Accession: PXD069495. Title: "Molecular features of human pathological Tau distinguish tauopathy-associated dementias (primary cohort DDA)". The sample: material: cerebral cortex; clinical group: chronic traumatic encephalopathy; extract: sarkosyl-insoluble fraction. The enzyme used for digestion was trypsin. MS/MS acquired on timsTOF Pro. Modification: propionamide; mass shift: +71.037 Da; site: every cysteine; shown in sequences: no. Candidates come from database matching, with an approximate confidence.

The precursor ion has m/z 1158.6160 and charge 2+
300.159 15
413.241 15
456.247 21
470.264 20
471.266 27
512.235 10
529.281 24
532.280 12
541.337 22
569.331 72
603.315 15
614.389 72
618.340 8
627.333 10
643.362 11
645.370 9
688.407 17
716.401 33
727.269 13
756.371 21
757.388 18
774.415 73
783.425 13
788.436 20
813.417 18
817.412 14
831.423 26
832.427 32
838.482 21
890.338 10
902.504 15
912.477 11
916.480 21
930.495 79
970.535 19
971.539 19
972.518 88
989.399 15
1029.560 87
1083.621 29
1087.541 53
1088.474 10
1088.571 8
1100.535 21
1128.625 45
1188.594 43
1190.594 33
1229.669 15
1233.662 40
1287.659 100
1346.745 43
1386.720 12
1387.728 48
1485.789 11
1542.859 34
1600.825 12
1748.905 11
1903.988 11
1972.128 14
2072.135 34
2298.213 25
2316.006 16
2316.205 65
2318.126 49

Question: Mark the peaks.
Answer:
300.159 b_3+
413.241 b_4+
470.264 b_5+
541.337 a_6+
569.331 b_6+
614.389 y_6+
688.407 a_7+
716.401 b_7+
788.436 y_7+
813.417 b_8-H2O+
831.423 b_8+
902.504 a_9+
912.477 b_9-H2O+
930.495 b_9+
972.518 y_9+
1029.560 b_10+
1087.541 y_10+
1128.625 b_11+
1188.594 y_11+
1229.669 b_12+
1287.659 y_12+
1386.720 y_13+
1485.789 y_14+
1600.825 y_15+
1903.988 y_18+
2316.205 parent+

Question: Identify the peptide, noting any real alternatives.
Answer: DIALGVFDVVVTDPSCPASVLK - 99%